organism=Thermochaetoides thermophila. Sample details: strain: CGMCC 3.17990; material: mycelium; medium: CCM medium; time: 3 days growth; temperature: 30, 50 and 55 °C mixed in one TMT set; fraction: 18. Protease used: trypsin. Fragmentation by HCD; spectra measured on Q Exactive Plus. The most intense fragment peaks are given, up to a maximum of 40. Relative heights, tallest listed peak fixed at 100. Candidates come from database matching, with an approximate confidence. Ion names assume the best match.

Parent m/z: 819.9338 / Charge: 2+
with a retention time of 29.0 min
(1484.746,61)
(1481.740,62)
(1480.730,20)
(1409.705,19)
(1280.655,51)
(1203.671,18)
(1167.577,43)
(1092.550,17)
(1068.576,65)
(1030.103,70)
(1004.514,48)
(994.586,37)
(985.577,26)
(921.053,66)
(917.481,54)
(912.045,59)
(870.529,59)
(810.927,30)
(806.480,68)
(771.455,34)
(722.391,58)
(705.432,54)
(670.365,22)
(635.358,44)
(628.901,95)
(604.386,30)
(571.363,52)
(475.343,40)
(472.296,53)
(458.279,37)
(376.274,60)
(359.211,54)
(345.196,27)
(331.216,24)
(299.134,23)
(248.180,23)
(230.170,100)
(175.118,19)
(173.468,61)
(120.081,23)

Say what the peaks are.
175.118 [y1] | 917.481 [y8] | 1004.514 [y9] | 1167.577 [y10] | 1280.655 [y11] | 359.211 [b1] | 472.296 [b2] | 635.358 [b3] | 722.391 [b4] | 1092.550 [b7] | 331.216 [a1] | 810.927 [precursor-H2O++] | 230.170 [tag ion]

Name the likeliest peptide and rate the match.
(tmt)-ELYSPWSLATSR
Assignment confidence: very high

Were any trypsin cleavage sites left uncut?
None.

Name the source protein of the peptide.
Ubiquitin-like 1-activating enzyme E1A (CTHT_0025850, G0S685, Chaetomium thermophilum), residues 223 to 234.

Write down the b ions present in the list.
b1, b2, b3, b4 and b7.